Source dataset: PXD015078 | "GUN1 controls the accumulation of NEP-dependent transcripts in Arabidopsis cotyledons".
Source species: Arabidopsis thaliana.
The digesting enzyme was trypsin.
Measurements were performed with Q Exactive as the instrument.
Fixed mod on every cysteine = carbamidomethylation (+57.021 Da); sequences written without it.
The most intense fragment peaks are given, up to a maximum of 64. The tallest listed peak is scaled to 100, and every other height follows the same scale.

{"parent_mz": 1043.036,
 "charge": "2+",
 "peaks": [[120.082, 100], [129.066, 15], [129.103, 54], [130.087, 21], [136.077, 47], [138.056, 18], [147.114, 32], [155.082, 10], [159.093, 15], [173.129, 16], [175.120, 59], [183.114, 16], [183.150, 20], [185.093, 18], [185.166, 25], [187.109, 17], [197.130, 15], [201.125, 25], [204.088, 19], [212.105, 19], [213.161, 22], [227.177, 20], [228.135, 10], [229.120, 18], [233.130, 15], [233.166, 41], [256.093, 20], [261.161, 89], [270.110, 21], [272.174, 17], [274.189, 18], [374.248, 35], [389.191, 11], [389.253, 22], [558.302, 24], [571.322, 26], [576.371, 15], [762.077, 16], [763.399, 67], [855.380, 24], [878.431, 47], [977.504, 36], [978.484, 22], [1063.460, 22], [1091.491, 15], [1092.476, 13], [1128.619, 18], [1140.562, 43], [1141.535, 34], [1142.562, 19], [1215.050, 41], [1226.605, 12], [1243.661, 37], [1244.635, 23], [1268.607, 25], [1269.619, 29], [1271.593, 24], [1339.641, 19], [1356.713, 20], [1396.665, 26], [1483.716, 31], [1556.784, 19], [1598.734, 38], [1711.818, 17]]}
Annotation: 120.08: immonium F, 261.16: b2, 763.40: y7, 175.12: y1, 878.43: y8, 136.08: immonium Y, 1140.56: y10, 233.17: a2, 1598.73: y15, 977.50: y9, 374.25: b3, 1483.72: y14, 1269.62: y11 isotope, 1396.67: y13, 201.13: int(LD-CO), 1268.61: y11, 389.25: y3, 227.18: int(LL), 1339.64: y12, 229.12: int(LD), 1711.82: y16, 129.07: int(GA)
Possible peptides:
* LFLLDSGAQYVDGTTDITR	99%
Modifications: none | Elemental formula: C92H145N23O32 | Share of listed intensity explained: 49% | Cleavages seen: 13 of 18 | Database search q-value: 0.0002 | Observed mass: 2084.057 Da